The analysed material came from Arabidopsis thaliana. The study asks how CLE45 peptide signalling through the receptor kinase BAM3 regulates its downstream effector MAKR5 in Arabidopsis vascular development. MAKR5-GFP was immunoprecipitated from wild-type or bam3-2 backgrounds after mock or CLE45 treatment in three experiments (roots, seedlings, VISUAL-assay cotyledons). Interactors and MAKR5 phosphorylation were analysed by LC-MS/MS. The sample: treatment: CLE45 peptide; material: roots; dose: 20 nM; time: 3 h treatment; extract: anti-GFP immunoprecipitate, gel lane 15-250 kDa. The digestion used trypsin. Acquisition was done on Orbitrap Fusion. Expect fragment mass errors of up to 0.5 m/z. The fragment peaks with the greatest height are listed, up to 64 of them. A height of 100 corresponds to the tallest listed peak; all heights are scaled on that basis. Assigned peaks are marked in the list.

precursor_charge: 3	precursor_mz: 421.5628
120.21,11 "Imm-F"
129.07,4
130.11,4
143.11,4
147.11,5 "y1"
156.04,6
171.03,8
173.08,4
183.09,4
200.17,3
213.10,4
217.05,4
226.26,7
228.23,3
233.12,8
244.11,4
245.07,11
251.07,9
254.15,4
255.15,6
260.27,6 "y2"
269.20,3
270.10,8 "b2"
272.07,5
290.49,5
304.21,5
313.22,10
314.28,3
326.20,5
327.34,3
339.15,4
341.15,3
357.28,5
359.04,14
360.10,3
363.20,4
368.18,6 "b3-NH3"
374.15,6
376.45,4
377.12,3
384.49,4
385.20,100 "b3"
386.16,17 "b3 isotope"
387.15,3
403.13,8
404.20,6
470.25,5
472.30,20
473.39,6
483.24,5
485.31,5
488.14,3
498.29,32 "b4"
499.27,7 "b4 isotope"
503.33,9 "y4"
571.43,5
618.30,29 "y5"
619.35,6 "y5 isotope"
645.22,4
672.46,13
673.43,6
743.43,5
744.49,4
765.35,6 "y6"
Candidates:
* RIDIFDENLK (99%)
Formula: C56H91N15O18; Calculated mass: 1261.6667 Da; Error: -0.1 ppm; Matched intensity: 46%; Cleavages seen: 7 of 9; Neutral mass: 1261.667 Da; Order not fixed by the main ion series: R1-I2, E7-N8